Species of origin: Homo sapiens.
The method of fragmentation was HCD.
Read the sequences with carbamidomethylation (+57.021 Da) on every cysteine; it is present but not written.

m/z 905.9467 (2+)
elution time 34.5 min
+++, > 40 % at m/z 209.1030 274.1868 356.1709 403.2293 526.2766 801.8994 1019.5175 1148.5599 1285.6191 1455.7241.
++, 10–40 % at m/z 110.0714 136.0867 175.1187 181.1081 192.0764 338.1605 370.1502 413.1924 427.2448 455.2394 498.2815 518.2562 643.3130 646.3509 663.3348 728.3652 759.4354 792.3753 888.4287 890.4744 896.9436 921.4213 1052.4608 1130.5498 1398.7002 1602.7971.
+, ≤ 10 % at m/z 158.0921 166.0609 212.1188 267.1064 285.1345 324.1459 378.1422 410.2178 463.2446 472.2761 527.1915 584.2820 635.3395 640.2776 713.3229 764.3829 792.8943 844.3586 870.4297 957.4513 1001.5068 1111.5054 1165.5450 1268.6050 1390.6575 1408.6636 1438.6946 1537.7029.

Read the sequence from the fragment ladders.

Charge 2+ and m/z 905.9467 put the neutral mass of the precursor at 1809.879 Da.

From a start of water plus a proton (19.018), the y ions read from the C-terminal end:
y1 175.1187: +156.1009 = R
y2 274.1868: +99.0681 = V
y3 403.2293: +129.0425 = E
y4 518.2562: +115.0269 = D
y5 646.3509: +128.0947 = K
y6 759.4354: +113.0845 = L/I
y7 890.4744: +131.0390 = M
y8 1019.5175: +129.0431 = E
y9 1148.5599: +129.0424 = E
y10 1285.6191: +137.0592 = H
y11 1398.7002: +113.0811 = L/I
y12 1455.7241: +57.0239 = G
y13 1602.7971: +147.0730 = F
From the final y ion to the full peptide (MH+): 208.09 = a gap that fits A + H (order open)

The b series is read from the N-terminus and starts from a proton (1.007):
b2 209.1030: +208.0957 = a gap that fits A + H (order open)
b3 356.1709: +147.0679 = F
b4 413.1924: +57.0215 = G
b5 526.2766: +113.0842 = L/I
b6 663.3348: +137.0582 = H
b7 792.3753: +129.0405 = E
b8 921.4213: +129.0460 = E
b9 1052.4608: +131.0395 = M
b10 1165.5450: +113.0842 = L/I
b12 1408.6636: +243.1186 = a gap that fits D + K, or G + W, or R + S (order open)
b13 1537.7029: +129.0393 = E
From the last b ion to the whole peptide (MH+, less water): 255.17 = a gap that fits R + V (order open)

Partial sequence: [208.0957 Da]FGLHEEMLKDEVR. Any L could be I.

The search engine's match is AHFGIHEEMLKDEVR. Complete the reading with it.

AH weighs 208.096, for the gap of 208.0957.
Whole peptide: calculated 1809.883 Da, measured 1809.879.

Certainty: confident
Matched peaks:
m/z 110.07: immonium H
m/z 158.09: y1-NH3
m/z 175.12: y1
m/z 181.11: a2
m/z 209.10: b2
m/z 267.11: internal-HE
m/z 274.19: y2
m/z 285.13: internal-HF
m/z 338.16: b3-H2O
m/z 356.17: b3
m/z 403.23: y3
m/z 413.19: b4
m/z 455.24: internal-HFGI
m/z 498.28: a5
m/z 518.26: y4
m/z 526.28: b5
m/z 527.19: internal-HEEM
m/z 635.34: a6
m/z 643.31: y10^2+
m/z 646.35: y5
m/z 663.33: b6
m/z 728.37: y12^2+
m/z 759.44: y6
m/z 764.38: a7
m/z 792.38: b7
m/z 792.89: y13-H2O^2+
m/z 801.90: y13^2+
m/z 870.43: y14^2+
m/z 890.47: y7
m/z 896.94: precursor-H2O^2+
m/z 921.42: b8
m/z 1001.51: y8-H2O
m/z 1019.52: y8
m/z 1052.46: b9
m/z 1130.55: y9-H2O
m/z 1148.56: y9
m/z 1165.55: b10
m/z 1285.62: y10
m/z 1390.66: b12-H2O
m/z 1398.70: y11
m/z 1408.66: b12
m/z 1438.69: y12-NH3
m/z 1455.72: y12
m/z 1537.70: b13
m/z 1602.80: y13